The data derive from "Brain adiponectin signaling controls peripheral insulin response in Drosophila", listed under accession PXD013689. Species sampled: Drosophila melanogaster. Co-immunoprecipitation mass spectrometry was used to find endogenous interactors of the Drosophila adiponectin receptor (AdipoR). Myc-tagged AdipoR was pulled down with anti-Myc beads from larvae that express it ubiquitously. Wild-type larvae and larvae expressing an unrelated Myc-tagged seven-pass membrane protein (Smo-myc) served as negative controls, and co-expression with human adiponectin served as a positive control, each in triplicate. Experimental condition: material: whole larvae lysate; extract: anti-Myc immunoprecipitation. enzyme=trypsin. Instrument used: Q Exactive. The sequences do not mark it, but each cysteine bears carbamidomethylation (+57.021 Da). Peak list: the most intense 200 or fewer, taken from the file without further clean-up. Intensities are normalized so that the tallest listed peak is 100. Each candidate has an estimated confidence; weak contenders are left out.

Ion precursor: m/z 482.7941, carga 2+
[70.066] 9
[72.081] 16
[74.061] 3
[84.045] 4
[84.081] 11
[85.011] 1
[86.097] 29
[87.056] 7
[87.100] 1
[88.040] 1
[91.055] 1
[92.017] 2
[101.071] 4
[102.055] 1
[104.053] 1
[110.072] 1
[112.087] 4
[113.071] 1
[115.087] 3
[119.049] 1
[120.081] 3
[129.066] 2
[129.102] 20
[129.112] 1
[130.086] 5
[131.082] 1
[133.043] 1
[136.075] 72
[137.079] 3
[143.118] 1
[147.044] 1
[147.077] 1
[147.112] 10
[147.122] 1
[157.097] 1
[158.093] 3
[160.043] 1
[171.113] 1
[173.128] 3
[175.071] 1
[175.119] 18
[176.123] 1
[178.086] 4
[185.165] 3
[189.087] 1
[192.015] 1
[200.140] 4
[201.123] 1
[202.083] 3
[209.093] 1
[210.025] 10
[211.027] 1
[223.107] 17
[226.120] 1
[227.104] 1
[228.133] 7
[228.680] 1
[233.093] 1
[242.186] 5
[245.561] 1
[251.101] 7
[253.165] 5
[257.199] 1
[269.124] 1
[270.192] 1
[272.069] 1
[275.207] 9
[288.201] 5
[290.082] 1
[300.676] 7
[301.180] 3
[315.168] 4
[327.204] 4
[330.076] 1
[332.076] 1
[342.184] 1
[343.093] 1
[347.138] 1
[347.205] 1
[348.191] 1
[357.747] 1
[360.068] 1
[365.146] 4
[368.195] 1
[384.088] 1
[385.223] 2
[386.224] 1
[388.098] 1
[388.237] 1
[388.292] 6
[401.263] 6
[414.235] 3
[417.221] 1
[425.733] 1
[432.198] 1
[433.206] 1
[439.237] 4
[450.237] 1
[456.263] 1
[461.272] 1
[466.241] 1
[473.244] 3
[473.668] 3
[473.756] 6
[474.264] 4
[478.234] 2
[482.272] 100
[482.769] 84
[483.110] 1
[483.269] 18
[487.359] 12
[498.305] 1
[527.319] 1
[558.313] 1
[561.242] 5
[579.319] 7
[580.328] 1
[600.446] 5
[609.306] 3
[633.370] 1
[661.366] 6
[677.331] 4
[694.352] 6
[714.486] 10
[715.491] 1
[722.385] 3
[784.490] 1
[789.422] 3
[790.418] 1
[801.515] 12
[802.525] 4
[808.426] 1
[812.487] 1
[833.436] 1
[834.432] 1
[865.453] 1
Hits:
#1 YSNIVLKK [secure]
Formula: C45H77N11O12 | Calculated monoisotopic mass: 963.5753 Da | Intensity explained: 42% | Backbone bonds with an ion: 7 of 7 | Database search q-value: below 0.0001 | Observed mass: 963.574 Da
Peak labels:
m/z 136.08: imm. Y
m/z 86.10: imm. L/I
m/z 129.10: y1-H2O
m/z 223.11: a2
m/z 72.08: imm. V
m/z 487.36: y4
m/z 801.52: y7
m/z 84.08: imm. K-NH3
m/z 714.49: y6
m/z 147.11: y1
m/z 275.21: y2
m/z 87.06: imm. N
m/z 228.13: int. NI
m/z 251.10: b2
m/z 388.29: y3
m/z 401.26: y7^2
m/z 130.09: y1-NH3
m/z 600.45: y5
m/z 242.19: int. LK
m/z 327.20: int. NIV
m/z 365.15: b3
m/z 200.14: int. NI-CO
m/z 802.53: y7 M+1
m/z 315.17: int. SNI
m/z 414.24: int. SNIV
m/z 137.08: imm. Y M+1
m/z 202.08: int. SN
m/z 478.23: b4
m/z 715.49: y6 M+1
m/z 257.20: y2-H2O
m/z 347.14: b3-H2O
m/z 233.09: b2-H2O
m/z 450.24: a4
m/z 87.10: imm. L/I M+1
m/z 784.49: y7-NH3
m/z 357.75: y6^2